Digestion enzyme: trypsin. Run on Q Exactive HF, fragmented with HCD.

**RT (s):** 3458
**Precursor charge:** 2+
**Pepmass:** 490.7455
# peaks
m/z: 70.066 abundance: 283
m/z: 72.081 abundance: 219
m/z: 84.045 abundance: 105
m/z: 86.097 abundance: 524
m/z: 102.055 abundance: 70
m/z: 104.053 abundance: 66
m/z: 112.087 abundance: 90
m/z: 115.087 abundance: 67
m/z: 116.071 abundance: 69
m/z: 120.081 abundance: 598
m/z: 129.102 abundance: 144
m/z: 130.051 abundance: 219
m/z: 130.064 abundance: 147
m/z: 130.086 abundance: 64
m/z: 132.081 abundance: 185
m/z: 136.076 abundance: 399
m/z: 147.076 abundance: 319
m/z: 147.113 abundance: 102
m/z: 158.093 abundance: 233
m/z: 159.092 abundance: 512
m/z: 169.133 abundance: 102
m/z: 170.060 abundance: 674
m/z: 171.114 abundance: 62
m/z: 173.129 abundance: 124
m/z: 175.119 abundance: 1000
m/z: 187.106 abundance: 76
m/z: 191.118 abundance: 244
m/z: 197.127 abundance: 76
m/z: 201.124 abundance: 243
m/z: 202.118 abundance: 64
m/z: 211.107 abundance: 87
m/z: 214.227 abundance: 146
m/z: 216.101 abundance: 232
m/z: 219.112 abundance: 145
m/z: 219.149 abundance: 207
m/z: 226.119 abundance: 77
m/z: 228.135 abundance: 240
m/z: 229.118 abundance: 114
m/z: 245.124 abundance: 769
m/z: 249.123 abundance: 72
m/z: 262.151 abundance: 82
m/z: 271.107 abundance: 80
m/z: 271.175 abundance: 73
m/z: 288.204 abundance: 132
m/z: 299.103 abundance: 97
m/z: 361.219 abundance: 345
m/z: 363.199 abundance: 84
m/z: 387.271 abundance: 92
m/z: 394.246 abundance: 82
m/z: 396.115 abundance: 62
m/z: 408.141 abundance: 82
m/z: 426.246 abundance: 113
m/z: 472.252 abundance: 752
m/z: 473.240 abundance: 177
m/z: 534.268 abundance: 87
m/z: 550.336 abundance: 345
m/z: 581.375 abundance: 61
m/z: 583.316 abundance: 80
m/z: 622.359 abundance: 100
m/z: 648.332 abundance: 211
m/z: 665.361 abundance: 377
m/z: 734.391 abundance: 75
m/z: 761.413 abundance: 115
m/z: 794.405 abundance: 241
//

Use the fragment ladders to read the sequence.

The precursor ion at m/z 490.7455 carries charge 2+, so its neutral mass is 979.476 Da.

y series, C-terminal residue first, counted from water plus a proton (19.018):
y1 175.119: +156.101 = R
y2 288.204: +113.085 = L/I
y3 387.271: +99.067 = V
y4 550.336: +163.065 = Y
y5 665.361: +115.025 = D
y6 794.405: +129.044 = E
From the last y ion to the whole peptide (MH+): 186.08 = W

The spectrum is assigned to WEDYVLR, calculated mass 979.476 Da. Note that the steps do not separate L from I.

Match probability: 99%
Peak annotations: y1 = 175.119 | y2 = 288.204 | y3 = 387.271 | y4 = 550.336 | y5 = 665.361 | y6 = 794.405 | y1-17 = 158.093 | y2-17 = 271.175 | y5-17 = 648.332 | int. EDY = 408.141 | Imm-V = 72.081 | Imm-E-18 = 84.045 | Imm-L/I = 86.097 | Imm-E = 102.055 | Imm-R-17 = 112.087 | Imm-Y = 136.076 | Imm-W = 159.092